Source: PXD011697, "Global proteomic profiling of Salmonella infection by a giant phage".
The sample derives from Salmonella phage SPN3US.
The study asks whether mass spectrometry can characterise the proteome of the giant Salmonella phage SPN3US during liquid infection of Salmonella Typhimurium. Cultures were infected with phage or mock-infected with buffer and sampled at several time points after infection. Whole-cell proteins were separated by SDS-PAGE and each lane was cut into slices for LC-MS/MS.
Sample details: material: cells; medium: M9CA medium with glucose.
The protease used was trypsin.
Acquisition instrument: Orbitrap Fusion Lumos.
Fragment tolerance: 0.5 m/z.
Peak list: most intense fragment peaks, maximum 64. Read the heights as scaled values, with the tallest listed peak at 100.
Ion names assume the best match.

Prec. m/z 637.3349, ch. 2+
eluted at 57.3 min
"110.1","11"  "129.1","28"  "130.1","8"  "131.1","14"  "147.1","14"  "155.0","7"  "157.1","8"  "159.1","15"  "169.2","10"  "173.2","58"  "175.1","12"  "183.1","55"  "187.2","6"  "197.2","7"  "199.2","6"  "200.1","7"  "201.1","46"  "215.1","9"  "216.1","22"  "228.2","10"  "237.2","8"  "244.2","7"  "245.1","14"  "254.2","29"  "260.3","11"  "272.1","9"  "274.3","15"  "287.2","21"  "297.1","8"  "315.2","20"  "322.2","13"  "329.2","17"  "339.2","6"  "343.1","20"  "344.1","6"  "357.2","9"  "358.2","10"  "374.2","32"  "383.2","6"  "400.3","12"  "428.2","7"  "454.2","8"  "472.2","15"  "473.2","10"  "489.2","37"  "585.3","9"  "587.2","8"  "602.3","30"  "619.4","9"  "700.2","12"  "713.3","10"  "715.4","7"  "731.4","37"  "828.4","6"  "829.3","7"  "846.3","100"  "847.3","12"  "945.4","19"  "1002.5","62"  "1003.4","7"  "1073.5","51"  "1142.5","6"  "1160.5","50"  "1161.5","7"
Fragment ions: 147.1: y1 | 260.3: y2 | 374.2: y3 | 489.2: y4 | 602.3: y5 | 731.4: y6 | 846.3: y7 | 945.4: y8 | 1002.5: y9 | 1073.5: y10 | 1160.5: y11 | 201.1: b2 | 272.1: b3 | 329.2: b4 | 428.2: b5 | 129.1: y1-H2O | 472.2: y4-NH3 | 585.3: y5-NH3 | 713.3: y6-H2O | 828.4: y7-H2O | 829.3: y7-NH3 | 1142.5: y11-H2O | 183.1: b2-H2O | 254.2: b3-H2O | 173.2: a2 | 244.2: a3 | 400.3: a5 | 357.2: y3-NH3 or y6-H2O++ | 847.3: y7 isotope | 1003.4: y9 isotope | 1161.5: y11 isotope
Best candidate: ISAGVDELDNLK (prob. 99%)
Formula: C54H92N14O21 | Intensity explained: 69% | Bonds covered: 11 of 11 | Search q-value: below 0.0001 | Species: Salmonella phage | Precursor neutral mass: 1272.655 Da | Residues the ladder does not order: none